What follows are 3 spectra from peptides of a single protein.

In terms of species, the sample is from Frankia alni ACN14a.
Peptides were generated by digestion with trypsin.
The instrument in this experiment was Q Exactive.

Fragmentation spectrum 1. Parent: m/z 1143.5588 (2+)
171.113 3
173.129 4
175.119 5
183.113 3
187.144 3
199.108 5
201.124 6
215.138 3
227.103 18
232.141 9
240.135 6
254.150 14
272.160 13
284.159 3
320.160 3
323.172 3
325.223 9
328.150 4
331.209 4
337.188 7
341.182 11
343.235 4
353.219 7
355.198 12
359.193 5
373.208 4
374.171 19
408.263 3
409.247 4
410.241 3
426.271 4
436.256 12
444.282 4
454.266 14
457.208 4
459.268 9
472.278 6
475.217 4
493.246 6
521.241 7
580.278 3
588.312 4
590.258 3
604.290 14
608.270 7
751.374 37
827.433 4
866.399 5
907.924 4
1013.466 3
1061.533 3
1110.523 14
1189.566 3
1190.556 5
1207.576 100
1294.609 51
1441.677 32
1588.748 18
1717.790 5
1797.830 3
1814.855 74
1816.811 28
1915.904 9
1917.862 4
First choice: LGTVTPEFFSPPFDYEQVGR
Certainty: very strong
Lower-ranked matches: none in contention
Marked peaks:
- b_2, 171.11
- int TV-CO, 173.13
- y_1, 175.12
- int TV-H2O, 183.11
- int TP, 199.11
- int TV, 201.12
- int PE, 227.10
- y_2, 232.14
- b_3-H2O, 254.15
- b_3, 272.16
- int TPE, 328.15
- y_3, 331.21
- b_4-H2O, 353.22
- int GTVT, 359.19
- int PEF, 374.17
- a_5, 444.28
- b_5-H2O, 454.27
- int PPFD, 457.21
- y_4, 459.27
- b_5, 472.28
- int TPEF, 475.22
- int PEFF, 521.24
- y_5, 588.31
- y_10++, 604.29
- int PEFFS, 608.27
- y_6, 751.37
- b_8-H2O, 827.43
- y_7, 866.40
- y_15++, 907.92
- y_8, 1013.47
- b_10-H2O, 1061.53
- y_9, 1110.52
- y_10-H2O, 1189.57
- y_10-NH3, 1190.56
- y_10, 1207.58
- y_11, 1294.61
- y_12, 1441.68
- y_13, 1588.75
- y_14, 1717.79
- y_15-NH3, 1797.83
- y_15, 1814.86
- y_16, 1915.90

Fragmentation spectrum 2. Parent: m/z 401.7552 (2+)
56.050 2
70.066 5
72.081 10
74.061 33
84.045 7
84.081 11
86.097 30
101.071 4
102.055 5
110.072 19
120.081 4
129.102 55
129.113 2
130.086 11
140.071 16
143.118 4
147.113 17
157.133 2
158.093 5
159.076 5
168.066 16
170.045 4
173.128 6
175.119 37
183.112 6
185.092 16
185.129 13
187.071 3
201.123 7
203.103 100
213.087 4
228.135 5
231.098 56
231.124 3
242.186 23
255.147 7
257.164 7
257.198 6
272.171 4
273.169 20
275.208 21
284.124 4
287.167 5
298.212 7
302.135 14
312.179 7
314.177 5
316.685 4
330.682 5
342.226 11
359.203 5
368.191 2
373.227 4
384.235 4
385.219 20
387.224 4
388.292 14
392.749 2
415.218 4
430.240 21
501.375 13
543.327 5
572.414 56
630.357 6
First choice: TEALLKK
Certainty: very strong
Lower-ranked matches: none in contention
Marked peaks:
- a_1, 74.06
- imm(E-H2O), 84.05
- imm(K-NH3), 84.08
- imm(L/I), 86.10
- imm(E), 102.06
- y_1-H2O, 129.10
- y_1-NH3, 130.09
- y_1, 147.11
- int AL-CO, 157.13
- int AL, 185.13
- a_2, 203.10
- b_2-H2O, 213.09
- b_2, 231.10
- int LK, 242.19
- y_2-H2O, 257.20
- y_2, 275.21
- b_3-H2O, 284.12
- int ALL, 298.21
- b_3, 302.14
- y_6-H2O++, 342.23
- a_4, 387.22
- y_3, 388.29
- p-H2O++, 392.75
- b_4, 415.22
- y_4, 501.38
- y_5, 572.41
Likely also present: HKHGLSLASPR (3+), giving y_1 175.12, y_2 272.17, y_3 359.20, y_4 430.24, y_5 543.33, y_6 630.36

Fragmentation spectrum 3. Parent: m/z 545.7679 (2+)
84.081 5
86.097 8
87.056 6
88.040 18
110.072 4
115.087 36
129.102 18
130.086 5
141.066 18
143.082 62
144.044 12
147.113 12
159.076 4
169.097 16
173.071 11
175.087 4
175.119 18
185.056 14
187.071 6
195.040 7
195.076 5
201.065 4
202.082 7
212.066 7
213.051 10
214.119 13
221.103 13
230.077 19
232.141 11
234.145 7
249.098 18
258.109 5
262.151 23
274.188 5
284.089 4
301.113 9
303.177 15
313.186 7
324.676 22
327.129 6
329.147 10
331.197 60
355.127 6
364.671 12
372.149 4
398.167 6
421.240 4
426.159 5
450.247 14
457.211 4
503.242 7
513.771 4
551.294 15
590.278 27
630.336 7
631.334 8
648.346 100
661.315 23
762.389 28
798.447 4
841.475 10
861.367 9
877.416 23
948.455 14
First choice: AAADNPTFAGR
Certainty: very strong
Lower-ranked matches: none in contention
Marked peaks:
- imm(N), 87.06
- imm(D), 88.04
- a_2, 115.09
- b_2, 143.08
- int AD-CO, 159.08
- y_1, 175.12
- int AD, 187.07
- int DN-CO, 202.08
- b_3, 214.12
- int DN, 230.08
- y_2, 232.14
- int AAD, 258.11
- int ADN, 301.11
- y_3, 303.18
- y_6++, 324.68
- int DNP, 327.13
- b_4, 329.15
- int AADN, 372.15
- int ADNP, 398.17
- b_5-NH3, 426.16
- y_4, 450.25
- y_5, 551.29
- y_6-H2O, 630.34
- y_6, 648.35
- y_7, 762.39
- y_8, 877.42
- y_9, 948.46

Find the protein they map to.
ABC-type Fe3+-siderophores transport system (FRAAL4168, Q0RI61).

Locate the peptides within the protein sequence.
LGTVTPEFFSPPFDYEQVGR (50-69), TEALLKK (134-140), AAADNPTFAGR (141-151).

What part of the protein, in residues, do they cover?
A total of 38 of 278 residues (14%).